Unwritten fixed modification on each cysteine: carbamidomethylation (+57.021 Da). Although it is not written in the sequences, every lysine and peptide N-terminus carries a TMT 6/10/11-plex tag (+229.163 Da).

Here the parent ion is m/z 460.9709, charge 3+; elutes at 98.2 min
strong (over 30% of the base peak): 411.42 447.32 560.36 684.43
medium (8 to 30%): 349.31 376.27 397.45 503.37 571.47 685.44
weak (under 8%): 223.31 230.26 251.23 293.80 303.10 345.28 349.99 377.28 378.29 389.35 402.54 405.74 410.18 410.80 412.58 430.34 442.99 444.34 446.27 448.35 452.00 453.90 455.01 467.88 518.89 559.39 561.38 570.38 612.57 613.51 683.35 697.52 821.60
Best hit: DLILHLAK
Assignment confidence: almost certain, 99%
PTMs: only the fixed ones
Monoisotopic mass: 1379.8906 Da
Precursor error: +0.2 ppm
Bonds covered: 6 of 7
Residues whose order the peaks leave open: none
Matched peaks:
376.27 → y1+
447.32 → y2+
560.36 → y3+
697.52 → y4+
349.31 → y4++
405.74 → y5++
518.89 → y7++
345.28 → b1+
571.47 → b3+
684.43 → b4+
821.60 → b5+
411.42 → b5++
467.88 → b6++
503.37 → b7++
397.45 → y5-NH3++
377.28 → y1+ isotope
448.35 → y2+ isotope
561.38 → y3+ isotope
685.44 → b4+ isotope

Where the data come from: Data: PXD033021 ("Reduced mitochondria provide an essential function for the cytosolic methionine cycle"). The origin of the sample is Paratrimastix pyriformis. Sample conditions: material: cells; tmt channels: differential centrifugation subcellular fractions (LOPIT). Protein cleavage by trypsin. Setup: Orbitrap Fusion, CID. Fragment m/z values are accurate only to about 0.5.